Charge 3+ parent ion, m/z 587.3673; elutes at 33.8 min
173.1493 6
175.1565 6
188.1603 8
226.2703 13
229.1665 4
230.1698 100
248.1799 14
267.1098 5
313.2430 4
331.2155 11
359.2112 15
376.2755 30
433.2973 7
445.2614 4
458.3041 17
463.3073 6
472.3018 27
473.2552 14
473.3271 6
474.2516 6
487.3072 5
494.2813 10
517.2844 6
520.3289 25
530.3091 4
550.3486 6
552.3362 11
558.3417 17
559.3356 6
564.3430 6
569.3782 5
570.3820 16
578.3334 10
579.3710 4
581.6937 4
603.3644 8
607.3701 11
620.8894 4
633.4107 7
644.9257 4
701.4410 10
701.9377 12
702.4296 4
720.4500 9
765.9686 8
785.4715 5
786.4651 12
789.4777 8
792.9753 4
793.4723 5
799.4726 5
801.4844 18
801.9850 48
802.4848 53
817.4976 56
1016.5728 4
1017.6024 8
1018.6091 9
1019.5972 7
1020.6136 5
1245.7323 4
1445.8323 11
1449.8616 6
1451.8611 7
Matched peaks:
230.1698	cleaved tag
817.4976	y6
376.2755	y1
472.3018	b4^2+
520.3289	y3
558.3417	a3
359.2112	b1
473.2552	b2
701.9377	y9^2+ M+1
331.2155	a1
701.4410	y9^2+
720.4500	y5
633.4107	y4
463.3073	y2
564.3430	b6^2+
620.8894	b7^2+
445.2614	a2
579.3710	y7-NH3^2+
581.6937	prec-NH3^3+
702.4296	y5-H2O
Candidates, best first:
1) [TMT6plex]-ENIK[TMT6plex]PSLGSK[TMT6plex] [99%]
Formula: C70[13C]12H141N16[15N]3O22
Matched intensity: 46%
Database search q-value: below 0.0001
From protein: AT-rich interactive domain-containing protein 4B (ARID4B, Q4LE39)
Residues: 463-472
Taxon: Homo sapiens
Precursor neutral mass: 1759.080 Da
Residues whose order the peaks leave open: I3-K4

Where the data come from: Derived from Homo sapiens. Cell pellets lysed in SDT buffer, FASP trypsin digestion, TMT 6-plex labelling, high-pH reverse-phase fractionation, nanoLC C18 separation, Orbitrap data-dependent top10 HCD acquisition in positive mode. The sample: strain: SaOS-2; material: osteosarcoma cells; tmt mix: MST4 overexpression and empty vector control, three replicates each. The digesting enzyme was trypsin. Which instrument and fragmentation? Orbitrap Fusion and HCD.